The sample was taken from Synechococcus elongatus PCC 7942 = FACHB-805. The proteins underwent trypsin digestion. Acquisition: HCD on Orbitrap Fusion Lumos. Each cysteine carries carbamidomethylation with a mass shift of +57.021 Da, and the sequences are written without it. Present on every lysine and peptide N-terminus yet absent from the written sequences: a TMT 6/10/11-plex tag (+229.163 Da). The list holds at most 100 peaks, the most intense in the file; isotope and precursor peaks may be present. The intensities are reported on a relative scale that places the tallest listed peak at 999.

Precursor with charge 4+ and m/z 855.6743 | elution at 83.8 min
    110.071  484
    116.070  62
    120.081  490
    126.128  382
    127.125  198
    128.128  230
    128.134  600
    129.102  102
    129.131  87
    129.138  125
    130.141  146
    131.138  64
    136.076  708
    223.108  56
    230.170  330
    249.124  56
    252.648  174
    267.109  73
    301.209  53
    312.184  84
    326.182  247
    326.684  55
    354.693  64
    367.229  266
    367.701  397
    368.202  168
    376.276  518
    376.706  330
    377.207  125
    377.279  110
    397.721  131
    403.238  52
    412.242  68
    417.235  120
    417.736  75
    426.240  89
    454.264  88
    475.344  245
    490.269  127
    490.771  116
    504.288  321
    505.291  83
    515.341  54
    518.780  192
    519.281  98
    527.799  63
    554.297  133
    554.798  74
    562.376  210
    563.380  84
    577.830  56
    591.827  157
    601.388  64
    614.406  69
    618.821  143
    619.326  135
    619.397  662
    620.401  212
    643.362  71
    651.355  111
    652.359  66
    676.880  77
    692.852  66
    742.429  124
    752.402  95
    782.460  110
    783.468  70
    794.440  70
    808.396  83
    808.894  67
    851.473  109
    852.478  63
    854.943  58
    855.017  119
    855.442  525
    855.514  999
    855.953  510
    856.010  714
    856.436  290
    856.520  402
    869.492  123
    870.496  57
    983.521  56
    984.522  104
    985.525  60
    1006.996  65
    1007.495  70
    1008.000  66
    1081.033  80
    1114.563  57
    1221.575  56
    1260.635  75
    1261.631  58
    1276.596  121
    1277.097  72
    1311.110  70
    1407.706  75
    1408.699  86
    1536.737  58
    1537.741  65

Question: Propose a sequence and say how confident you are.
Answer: HHFTVQGAEFYSLHEFFEDSYGSVK
Match confidence: 0.99

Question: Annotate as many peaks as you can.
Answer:
376.276  y1
475.344  y2
562.376  y3
619.397  y4
782.460  y5
869.492  y6
984.522  y7
1260.635  y9
1407.706  y10
1536.737  y11
367.229  b1
504.288  b2
252.648  b2^2
651.355  b3
326.182  b3^2
752.402  b4
376.706  b4^2
851.473  b5
426.240  b5^2
490.269  b6^2
518.780  b7^2
554.297  b8^2
618.821  b9^2
1006.996  b15^2
601.388  y4-H2O
1276.596  y20-NH3^2
367.701  b4-H2O^2
417.235  b5-H2O^2
808.396  b12-H2O^2
1311.110  b20-NH3^2
249.124  internal FT
267.109  internal HE
110.071  imm H
120.081  imm F
136.076  imm Y
230.170  tag ion
126.128  reporter
127.125  reporter
128.128  reporter
128.134  reporter
129.131  reporter
129.138  reporter
130.141  reporter
131.138  reporter
326.684  b3^2 M+1
368.202  b4-H2O^2 M+1
377.207  b4^2 M+1
377.279  y1 M+1
417.736  b5-H2O^2 M+1
490.771  b6^2 M+1
505.291  b2 M+1
519.281  b7^2 M+1
554.798  b8^2 M+1
563.380  y3 M+1
619.326  b9^2 M+1
620.401  y4 M+1
652.359  b3 M+1
783.468  y5 M+1
808.894  b12-H2O^2 M+1
852.478  b5 M+1
870.496  y6 M+1
985.525  y7 M+1
1007.495  b15^2 M+1
1008.000  b15^2 M+2
1261.631  y9 M+1
1277.097  y20-NH3^2 M+1
1408.699  y10 M+1
1537.741  y11 M+1